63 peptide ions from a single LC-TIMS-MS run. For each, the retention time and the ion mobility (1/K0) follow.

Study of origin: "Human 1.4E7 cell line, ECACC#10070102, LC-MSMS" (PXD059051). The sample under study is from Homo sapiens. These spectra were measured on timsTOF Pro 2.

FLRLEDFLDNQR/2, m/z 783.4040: 37.4 min, 1/K0 1.033
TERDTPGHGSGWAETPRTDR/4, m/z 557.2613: 9.0 min, 1/K0 0.843
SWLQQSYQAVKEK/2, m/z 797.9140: 23.9 min, 1/K0 1.085
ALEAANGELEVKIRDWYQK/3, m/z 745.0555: 32.1 min, 1/K0 0.984
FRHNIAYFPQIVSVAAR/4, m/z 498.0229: 32.2 min, 1/K0 0.825
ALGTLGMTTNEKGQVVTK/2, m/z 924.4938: 19.1 min, 1/K0 1.190
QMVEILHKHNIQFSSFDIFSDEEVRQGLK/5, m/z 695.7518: 34.9 min, 1/K0 0.973
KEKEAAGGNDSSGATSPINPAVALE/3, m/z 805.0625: 25.1 min, 1/K0 0.930
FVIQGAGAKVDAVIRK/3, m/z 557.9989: 23.9 min, 1/K0 0.849
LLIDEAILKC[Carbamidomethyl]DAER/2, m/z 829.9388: 32.2 min, 1/K0 1.081
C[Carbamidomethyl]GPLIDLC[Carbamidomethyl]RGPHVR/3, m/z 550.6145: 22.2 min, 1/K0 0.793
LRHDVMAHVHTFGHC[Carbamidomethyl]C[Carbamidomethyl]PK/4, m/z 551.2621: 11.2 min, 1/K0 0.836
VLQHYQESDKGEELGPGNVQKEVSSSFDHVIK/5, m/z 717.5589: 28.9 min, 1/K0 0.946
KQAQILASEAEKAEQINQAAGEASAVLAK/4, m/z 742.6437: 32.8 min, 1/K0 1.005
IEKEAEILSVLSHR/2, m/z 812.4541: 31.7 min, 1/K0 1.093
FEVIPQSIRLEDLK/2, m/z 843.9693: 34.6 min, 1/K0 1.101
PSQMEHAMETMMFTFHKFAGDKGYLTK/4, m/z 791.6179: 41.4 min, 1/K0 0.972
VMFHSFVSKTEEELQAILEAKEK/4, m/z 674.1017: 41.3 min, 1/K0 0.912
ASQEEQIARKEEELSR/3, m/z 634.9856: 14.6 min, 1/K0 0.866
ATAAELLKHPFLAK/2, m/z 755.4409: 27.6 min, 1/K0 1.091
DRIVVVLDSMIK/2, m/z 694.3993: 37.5 min, 1/K0 0.965
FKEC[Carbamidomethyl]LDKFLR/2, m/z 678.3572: 23.8 min, 1/K0 0.983
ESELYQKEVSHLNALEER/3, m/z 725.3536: 25.2 min, 1/K0 0.926
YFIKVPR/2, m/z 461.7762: 20.7 min, 1/K0 0.854
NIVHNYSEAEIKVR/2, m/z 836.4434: 16.5 min, 1/K0 1.063
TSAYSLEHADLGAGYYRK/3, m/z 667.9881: 21.3 min, 1/K0 0.943
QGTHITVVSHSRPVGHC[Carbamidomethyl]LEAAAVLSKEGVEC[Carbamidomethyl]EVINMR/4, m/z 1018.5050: 29.5 min, 1/K0 1.165
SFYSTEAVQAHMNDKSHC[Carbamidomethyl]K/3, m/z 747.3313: 15.0 min, 1/K0 0.958
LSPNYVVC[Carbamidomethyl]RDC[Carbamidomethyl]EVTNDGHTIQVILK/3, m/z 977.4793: 30.3 min, 1/K0 1.135
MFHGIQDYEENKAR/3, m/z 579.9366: 16.5 min, 1/K0 0.854
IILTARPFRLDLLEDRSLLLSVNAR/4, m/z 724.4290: 41.0 min, 1/K0 0.992
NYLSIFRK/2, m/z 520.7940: 26.8 min, 1/K0 0.852
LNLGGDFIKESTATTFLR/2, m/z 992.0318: 36.5 min, 1/K0 1.223
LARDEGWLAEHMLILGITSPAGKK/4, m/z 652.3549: 38.1 min, 1/K0 0.883
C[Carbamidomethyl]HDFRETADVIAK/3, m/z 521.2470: 15.3 min, 1/K0 0.791
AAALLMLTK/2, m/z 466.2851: 31.2 min, 1/K0 0.782
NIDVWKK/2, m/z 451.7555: 14.4 min, 1/K0 0.777
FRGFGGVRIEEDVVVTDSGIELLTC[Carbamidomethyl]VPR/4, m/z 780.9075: 41.0 min, 1/K0 1.034
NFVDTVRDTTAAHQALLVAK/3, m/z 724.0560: 31.7 min, 1/K0 0.993
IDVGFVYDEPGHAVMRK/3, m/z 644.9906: 26.8 min, 1/K0 0.895
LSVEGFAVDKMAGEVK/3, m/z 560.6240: 32.0 min, 1/K0 0.789
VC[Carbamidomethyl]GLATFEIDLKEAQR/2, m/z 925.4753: 34.8 min, 1/K0 1.180
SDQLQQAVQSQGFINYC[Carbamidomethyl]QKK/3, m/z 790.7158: 27.2 min, 1/K0 1.008
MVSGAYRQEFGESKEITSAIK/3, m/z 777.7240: 23.8 min, 1/K0 1.013
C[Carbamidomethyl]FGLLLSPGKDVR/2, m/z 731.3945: 31.2 min, 1/K0 1.062
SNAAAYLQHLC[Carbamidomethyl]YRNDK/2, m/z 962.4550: 22.9 min, 1/K0 1.195
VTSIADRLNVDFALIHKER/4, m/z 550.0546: 32.4 min, 1/K0 0.818
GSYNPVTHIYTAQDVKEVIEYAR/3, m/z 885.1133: 34.5 min, 1/K0 1.098
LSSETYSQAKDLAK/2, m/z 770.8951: 14.2 min, 1/K0 1.092
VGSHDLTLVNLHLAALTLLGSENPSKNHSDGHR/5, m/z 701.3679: 38.2 min, 1/K0 0.933
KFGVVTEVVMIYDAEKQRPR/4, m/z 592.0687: 35.3 min, 1/K0 0.855
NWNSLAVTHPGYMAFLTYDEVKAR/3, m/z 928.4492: 37.7 min, 1/K0 1.158
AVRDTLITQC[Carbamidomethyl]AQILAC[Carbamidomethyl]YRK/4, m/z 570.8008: 31.4 min, 1/K0 0.840
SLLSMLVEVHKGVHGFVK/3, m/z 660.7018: 37.4 min, 1/K0 0.910
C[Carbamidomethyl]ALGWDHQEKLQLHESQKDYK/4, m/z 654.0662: 17.1 min, 1/K0 0.874
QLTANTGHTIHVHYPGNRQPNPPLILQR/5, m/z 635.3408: 22.5 min, 1/K0 0.966
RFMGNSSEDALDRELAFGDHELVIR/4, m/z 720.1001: 33.4 min, 1/K0 0.948
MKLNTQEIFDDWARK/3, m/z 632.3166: 33.5 min, 1/K0 0.860
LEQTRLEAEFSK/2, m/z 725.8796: 19.8 min, 1/K0 0.998
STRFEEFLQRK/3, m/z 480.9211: 21.7 min, 1/K0 0.760
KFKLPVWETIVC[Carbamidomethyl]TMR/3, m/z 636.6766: 38.1 min, 1/K0 0.857
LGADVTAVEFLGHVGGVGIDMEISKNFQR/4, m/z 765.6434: 42.1 min, 1/K0 1.043
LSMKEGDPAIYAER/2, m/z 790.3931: 19.9 min, 1/K0 1.023